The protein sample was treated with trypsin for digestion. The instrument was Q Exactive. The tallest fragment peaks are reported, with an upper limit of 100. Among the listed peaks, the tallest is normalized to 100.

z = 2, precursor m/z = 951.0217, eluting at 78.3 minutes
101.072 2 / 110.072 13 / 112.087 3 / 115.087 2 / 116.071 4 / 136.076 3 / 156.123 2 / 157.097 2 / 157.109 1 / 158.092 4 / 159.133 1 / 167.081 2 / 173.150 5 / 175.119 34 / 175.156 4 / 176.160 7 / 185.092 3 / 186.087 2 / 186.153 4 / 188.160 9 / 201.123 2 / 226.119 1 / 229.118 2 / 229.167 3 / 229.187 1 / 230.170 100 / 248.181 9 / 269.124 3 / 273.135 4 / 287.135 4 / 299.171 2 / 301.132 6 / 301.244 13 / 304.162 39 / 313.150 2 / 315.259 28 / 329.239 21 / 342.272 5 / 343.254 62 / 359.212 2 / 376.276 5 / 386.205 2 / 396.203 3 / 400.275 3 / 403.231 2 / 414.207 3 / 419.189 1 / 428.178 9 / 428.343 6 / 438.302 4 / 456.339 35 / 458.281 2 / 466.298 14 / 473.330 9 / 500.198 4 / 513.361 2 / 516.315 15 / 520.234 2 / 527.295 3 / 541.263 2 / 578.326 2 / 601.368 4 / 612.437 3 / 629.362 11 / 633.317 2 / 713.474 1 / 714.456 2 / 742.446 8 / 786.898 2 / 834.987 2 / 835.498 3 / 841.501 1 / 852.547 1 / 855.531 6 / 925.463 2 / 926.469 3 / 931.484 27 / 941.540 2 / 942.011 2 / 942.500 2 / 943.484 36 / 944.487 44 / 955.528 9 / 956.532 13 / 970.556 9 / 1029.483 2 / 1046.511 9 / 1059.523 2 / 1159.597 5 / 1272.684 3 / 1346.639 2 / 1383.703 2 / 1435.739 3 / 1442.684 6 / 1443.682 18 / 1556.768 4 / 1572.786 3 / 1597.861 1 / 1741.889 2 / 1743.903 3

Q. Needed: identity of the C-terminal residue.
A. Arginine, i.e. R.

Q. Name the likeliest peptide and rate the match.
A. (+229.16)-VHYILN(+0.98)GQILTDER - confident

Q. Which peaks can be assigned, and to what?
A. {"y1": 175.119, "y2": 304.162, "y3": 419.189, "y4": 520.234, "y5": 633.317, "y8": 931.484, "y9": 1046.511, "y10": 1159.597, "y11": 1272.684, "y12": 1435.739, "y13": 1572.786, "y13^2": 786.898, "b1": 329.239, "b2": 466.298, "b3": 629.362, "b4": 742.446, "b5": 855.531, "b6": 970.556, "b8^2": 578.326, "b12": 1597.861, "y1-18": 157.109, "y1-17": 158.092, "y2-17": 287.135, "y9-17": 1029.483, "a1": 301.244, "a2": 438.302, "a3": 601.368, "prec-18^2": 942.011, "prec-17^2": 942.500, "int(GQI)": 299.171, "int(HYIL)": 527.295, "imm(Q)": 101.072, "imm(H)": 110.072, "imm(R-17)": 112.087, "imm(Y)": 136.076, "whole tag": 230.170}

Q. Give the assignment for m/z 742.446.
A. What appears at m/z 742.446 is b4, namely the first 4 residues (VHYI), charge 1+.

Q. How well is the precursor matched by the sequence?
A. That is an error of +1.6 ppm, since the calculated m/z is 951.0201.